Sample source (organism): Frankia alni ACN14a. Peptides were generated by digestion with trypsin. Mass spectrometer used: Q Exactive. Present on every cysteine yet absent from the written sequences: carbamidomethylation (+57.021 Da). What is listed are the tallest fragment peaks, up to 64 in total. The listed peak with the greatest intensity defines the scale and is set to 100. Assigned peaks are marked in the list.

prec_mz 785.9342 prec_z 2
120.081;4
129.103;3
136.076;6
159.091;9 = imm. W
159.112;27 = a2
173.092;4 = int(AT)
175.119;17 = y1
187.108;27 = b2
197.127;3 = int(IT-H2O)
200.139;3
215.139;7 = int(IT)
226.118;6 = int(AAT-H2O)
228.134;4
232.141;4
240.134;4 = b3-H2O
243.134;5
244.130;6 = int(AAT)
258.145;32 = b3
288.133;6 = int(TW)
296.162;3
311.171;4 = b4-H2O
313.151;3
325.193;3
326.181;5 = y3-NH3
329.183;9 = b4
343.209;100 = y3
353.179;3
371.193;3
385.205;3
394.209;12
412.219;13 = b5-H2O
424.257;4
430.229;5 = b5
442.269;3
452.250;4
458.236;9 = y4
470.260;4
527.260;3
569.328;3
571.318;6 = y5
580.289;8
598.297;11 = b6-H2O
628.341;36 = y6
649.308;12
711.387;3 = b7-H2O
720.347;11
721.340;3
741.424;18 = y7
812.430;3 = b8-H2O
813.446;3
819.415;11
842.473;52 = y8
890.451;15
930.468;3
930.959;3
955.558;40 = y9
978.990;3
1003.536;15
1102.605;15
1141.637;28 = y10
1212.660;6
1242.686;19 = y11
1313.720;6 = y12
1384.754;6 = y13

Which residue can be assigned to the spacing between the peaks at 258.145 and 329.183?
Gap 71.038: alanine (A), residue mass 71.037.

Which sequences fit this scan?
SVAATWITLGLDPAR [99%]

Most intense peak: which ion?
For m/z 343.209, the assignment is y3: the last 3 residues (PAR), charge 1+.

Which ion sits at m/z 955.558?
At m/z 955.558: y9, corresponding to the last 9 residues (ITLGLDPAR), charge 1+.

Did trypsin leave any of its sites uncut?
There are none.

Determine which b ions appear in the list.
b2, b3, b4 and b5.